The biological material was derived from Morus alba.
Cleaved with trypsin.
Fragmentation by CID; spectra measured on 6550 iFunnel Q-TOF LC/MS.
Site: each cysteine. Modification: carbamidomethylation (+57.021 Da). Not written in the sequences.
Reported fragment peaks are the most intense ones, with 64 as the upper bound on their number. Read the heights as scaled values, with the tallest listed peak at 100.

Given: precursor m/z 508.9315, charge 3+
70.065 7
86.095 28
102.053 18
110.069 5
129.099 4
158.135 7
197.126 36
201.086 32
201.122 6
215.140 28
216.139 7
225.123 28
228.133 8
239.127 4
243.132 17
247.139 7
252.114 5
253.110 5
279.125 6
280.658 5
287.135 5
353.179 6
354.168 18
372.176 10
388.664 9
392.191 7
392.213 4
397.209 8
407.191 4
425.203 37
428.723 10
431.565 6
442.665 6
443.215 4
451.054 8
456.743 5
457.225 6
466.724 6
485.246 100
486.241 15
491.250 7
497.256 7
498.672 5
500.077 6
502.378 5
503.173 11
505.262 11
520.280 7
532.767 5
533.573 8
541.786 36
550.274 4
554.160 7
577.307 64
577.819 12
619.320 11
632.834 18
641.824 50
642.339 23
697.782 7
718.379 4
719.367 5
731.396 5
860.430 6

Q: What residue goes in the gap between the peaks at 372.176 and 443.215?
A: Gap: 71.039 | Match: alanine (A) | Residue mass: 71.037

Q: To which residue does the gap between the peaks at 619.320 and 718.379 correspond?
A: Difference 99.059, in line with valine (V) (residue mass 99.068).

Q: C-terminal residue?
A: It is arginine (R).

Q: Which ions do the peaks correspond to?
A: 491.250 (y5), 619.320 (y6), 718.379 (y7), 456.743 (y9 2+), 485.246 (y10 2+), 541.786 (y11 2+), 577.307 (y12 2+), 641.824 (y13 2+), 243.132 (b2), 372.176 (b3), 443.215 (b4), 632.834 (y13-H2O 2+), 225.123 (b2-H2O), 354.168 (b3-H2O), 425.203 (b4-H2O), 102.053 (a1), 215.140 (a2), 201.086 (int(EA)), 228.133 (int(VQ)), 287.135 (int(QAS)), 86.095 (imm L/I), 110.069 (imm H)

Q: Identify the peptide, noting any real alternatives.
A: {"EIEAIGGHVQASASR": 0.99}

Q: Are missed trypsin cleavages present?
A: No, none.

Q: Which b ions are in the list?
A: b2, b3 and b4.